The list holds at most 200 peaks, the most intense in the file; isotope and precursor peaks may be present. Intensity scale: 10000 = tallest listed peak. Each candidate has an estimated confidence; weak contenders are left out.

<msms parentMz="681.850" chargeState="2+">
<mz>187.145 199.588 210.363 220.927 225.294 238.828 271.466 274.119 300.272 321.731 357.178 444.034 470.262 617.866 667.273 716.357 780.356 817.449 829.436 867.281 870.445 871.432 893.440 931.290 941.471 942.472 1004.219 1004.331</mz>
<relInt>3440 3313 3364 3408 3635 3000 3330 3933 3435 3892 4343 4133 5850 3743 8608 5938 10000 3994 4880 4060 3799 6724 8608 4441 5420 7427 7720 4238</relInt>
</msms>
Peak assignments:
ion	m/z
y6+	667.273
y7+ +L	780.356
y8+ +I	893.440
b4+	357.178
b5+ +L	470.262
y7-CH4SO+	716.357
Interpretation: GALDLILNSGM[+15.9949]DK
Posterior probability: 90%
Mods: oxidation on M11; Chemical formula: C57H99N15O21S; Explained intensity: 31%; Bond coverage: 4 of 12; Taxon: Saccharomyces cerevisiae; Measured neutral mass: 1361.685 Da; Order not fixed by the main ion series: G1-D4, N8-K13

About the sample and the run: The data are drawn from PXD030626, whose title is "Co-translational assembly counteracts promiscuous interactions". Species sampled: Saccharomyces cerevisiae. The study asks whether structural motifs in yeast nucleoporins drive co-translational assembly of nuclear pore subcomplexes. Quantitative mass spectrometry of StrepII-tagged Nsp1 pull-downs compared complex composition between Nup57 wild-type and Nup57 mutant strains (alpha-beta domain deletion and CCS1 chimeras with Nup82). Experimental condition: material: affinity pull-down eluate. The protein sample was treated with trypsin for digestion. Source instrument: Orbitrap Fusion Lumos. Fragment peaks have been charge-reduced to 1+ wherever their charge could be determined.